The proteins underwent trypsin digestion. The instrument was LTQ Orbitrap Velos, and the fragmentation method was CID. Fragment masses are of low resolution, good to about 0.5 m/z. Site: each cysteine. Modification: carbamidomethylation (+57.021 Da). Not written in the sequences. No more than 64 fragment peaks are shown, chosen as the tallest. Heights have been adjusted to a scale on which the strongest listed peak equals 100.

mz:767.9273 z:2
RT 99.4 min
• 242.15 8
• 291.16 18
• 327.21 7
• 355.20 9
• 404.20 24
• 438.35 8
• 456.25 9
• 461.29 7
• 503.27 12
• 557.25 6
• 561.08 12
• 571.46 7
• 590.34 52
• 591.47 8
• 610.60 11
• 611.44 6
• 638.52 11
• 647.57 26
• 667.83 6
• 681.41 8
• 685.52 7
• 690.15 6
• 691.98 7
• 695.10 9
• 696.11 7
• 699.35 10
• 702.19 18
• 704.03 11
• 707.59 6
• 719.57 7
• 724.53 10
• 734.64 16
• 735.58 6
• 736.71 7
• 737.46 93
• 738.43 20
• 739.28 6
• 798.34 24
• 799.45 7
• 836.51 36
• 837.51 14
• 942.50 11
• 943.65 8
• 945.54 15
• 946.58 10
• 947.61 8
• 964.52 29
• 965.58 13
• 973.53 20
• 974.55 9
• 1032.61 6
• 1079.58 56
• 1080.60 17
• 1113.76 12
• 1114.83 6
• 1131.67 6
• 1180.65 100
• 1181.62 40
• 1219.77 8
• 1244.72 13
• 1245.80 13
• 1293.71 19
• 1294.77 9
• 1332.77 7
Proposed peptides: {"AGIITDQVFSVLSGK": "confident"}
Molecular formula: C69H115N17O22 | Calculated mass: 1533.8403 Da | Share of listed intensity explained: 75% | Bond coverage: 11 of 14 | Neutral mass: 1533.840 Da | Specificity: one end was not made by the enzyme | Order not fixed by the main ion series: A1-G2, S13-K15
Marked peaks: y(11) (1180.65), y(7) (737.46), y(10) (1079.58), y(6) (590.34), y(11) isotope (1181.62), y(8) (836.51), y(9) (964.52), y(12)++ (647.57), b(8) (798.34), y(4) (404.20), y(7) isotope (738.43), y(12) (1293.71), y(3) (291.16), y(10) isotope (1080.60), b(9) (945.54), y(8) isotope (837.51), b(12) (1244.72), b(12) isotope (1245.80), y(9) isotope (965.58), y(5) (503.27), y(12)-H2O++ (638.52), y(13)++ (704.03), b(7) (699.35), b(5) (456.25), b(4) (355.20), y(12) isotope (1294.77), b(5)-H2O (438.35), b(7)-H2O (681.41), b(3) (242.15), y(6) isotope (591.47), b(8) isotope (799.45), a(4) (327.21), b(6) (571.46), b(11) (1131.67), b(10) (1032.61)